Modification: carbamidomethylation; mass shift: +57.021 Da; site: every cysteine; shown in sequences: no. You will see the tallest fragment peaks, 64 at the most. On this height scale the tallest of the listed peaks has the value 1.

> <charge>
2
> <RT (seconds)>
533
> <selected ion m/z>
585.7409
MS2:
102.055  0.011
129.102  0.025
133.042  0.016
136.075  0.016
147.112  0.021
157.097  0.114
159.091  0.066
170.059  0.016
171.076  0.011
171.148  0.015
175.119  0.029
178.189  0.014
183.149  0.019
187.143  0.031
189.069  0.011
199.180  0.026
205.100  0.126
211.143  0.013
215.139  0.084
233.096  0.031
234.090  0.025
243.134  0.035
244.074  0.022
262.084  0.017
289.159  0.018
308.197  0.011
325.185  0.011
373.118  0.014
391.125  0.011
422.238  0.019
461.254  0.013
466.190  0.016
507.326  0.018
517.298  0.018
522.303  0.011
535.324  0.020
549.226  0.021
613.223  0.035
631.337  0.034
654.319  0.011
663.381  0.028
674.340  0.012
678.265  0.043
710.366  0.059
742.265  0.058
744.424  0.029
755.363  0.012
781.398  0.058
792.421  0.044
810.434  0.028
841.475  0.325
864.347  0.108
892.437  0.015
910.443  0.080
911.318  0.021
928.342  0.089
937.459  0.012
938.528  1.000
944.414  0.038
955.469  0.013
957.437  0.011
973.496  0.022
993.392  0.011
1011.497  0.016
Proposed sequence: LEWEM[+15.9949]MCR [0.85]
PTMs: oxidation on M5
Theoretical neutral mass: 1169.4668 Da
Intensity explained: 20%
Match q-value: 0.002
Neutral mass: 1169.467 Da
Ion assignments:
102.055 imm E
133.042 imm C(cam)
159.091 imm W
175.119 y1
215.139 a2
243.134 b2
466.190 y3
549.226 y4-CH4SO
613.223 y4
678.265 y5-CH4SO
742.265 y5
864.347 y6-CH4SO
911.318 y6-NH3
928.342 y6
993.392 y7-CH4SO

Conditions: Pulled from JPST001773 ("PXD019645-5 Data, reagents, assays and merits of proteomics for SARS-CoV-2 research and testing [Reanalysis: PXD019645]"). Protein digestion was performed with trypsin. Note that the instrument was Orbitrap Fusion Lumos.